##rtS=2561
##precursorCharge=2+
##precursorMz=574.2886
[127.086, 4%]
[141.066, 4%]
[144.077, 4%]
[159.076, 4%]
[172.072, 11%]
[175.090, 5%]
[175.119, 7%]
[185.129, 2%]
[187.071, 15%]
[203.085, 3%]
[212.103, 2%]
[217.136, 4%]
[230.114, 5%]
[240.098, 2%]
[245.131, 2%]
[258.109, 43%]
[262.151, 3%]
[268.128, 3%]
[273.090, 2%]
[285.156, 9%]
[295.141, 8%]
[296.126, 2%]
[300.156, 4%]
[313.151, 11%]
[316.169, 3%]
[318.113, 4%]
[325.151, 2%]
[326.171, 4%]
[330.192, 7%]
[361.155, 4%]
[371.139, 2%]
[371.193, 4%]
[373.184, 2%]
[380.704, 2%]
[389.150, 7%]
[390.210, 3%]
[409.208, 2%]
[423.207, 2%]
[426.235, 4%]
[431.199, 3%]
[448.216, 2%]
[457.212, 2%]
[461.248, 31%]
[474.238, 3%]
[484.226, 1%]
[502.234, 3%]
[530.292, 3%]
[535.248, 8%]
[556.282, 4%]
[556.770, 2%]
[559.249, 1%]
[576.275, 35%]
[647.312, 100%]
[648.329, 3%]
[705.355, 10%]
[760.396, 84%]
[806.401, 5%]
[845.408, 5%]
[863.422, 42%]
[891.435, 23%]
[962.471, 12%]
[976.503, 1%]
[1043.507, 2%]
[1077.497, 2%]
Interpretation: NGIGTGISASDR, probability 99%
Mods: none | Calculated mass: 1146.5629 Da | Precursor mass error: -0.2 ppm | Explained intensity: 19% | Cleavages seen: 8 of 11 | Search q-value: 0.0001 | Protein match: Riboflavin biosynthesis protein RibBA (ribBA, P9WHF1) | Residues: 94-105 | Protein's organism: Mycobacterium tuberculosis | Measured neutral mass: 1146.563 Da
Marked peaks: 144.077 -> a2, 172.072 -> b2, 175.119 -> y1, 268.128 -> b3-NH3, 285.156 -> b3, 325.151 -> b4-NH3, 423.207 -> y9-H2O++, 448.216 -> y4, 535.248 -> y5, 648.329 -> y6, 705.355 -> y7, 806.401 -> y8, 845.408 -> y9-H2O, 863.422 -> y9, 976.503 -> y10
Another precursor seems to contribute: ADAMLADAQSR (2+), giving 187.071 -> b2, 258.109 -> b3, 262.151 -> y2, 389.150 -> b4, 390.210 -> y3, 461.248 -> y4, 502.234 -> b5, 576.275 -> y5, 647.312 -> y6, 760.396 -> y7, 891.435 -> y8, 962.471 -> y9, 1077.497 -> y10

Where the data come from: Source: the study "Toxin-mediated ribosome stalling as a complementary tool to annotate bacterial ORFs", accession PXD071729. Material from Mycobacterium tuberculosis H37Rv was analysed. Proteolysis: trypsin. Measured on Orbitrap Eclipse.